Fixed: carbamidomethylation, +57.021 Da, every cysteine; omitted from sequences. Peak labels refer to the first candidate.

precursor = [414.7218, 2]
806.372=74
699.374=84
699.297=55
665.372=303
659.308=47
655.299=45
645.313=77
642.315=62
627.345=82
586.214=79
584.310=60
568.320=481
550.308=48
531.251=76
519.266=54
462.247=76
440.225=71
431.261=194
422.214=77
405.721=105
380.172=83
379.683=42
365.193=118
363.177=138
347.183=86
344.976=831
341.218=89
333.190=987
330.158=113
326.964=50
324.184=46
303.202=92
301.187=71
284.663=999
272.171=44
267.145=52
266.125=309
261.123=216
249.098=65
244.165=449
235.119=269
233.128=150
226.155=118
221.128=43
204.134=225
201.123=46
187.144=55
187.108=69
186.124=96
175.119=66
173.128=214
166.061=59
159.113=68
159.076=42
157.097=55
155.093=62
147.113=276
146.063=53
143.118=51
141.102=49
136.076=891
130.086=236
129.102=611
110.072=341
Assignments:
* 110.072 = Imm-H
* 129.102 = y1-H2O+
* 130.086 = y1-NH3+
* 136.076 = Imm-Y
* 147.113 = y1+
* 157.097 = int VG
* 186.124 = y2-H2O+
* 187.108 = y2-NH3+
* 204.134 = y2+
* 233.128 = a2+
* 235.119 = int PH
* 261.123 = b2+
* 266.125 = int HQ
* 284.663 = y5++
* 303.202 = y3+
* 333.190 = y6++
* 363.177 = int PHQ
* 365.193 = int HQV
* 380.172 = b3-H2O+
* 422.214 = int HQVG
* 431.261 = y4+
* 462.247 = int PHQV
* 519.266 = int PHQVG
* 568.320 = y5+
* 665.372 = y6+
Assignment: YPHQVGK
Posterior probability: 0.99
Competing matches: none
Modified residues: none; Error: +0.1 ppm; Matched intensity: 66%; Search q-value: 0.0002; Protein match: Acetyl-CoA hydrolase (A0A0F7SFX9); Location: 95-101; Neutral mass: 827.429 Da; Order taken from the database: none

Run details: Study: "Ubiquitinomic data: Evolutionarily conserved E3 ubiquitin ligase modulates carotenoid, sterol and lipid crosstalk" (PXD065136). Sample: Phaffia rhodozyma. The study asks how the E3 ubiquitin ligase PTR1 regulates carotenoid, sterol and lipid metabolism in the astaxanthin-producing yeast Xanthophyllomyces dendrorhous. Ubiquitinated peptides from wild-type strain CBS 6938 cells were compared with those from a PTR1-disrupted mutant. Sample conditions: strain: CBS 6938; material: cells; time: 12 h culture; extract: K-ε-GG ubiquitin remnant peptide enrichment. The digestion used trypsin. Instrument and fragmentation method: Q Exactive HF-X, HCD.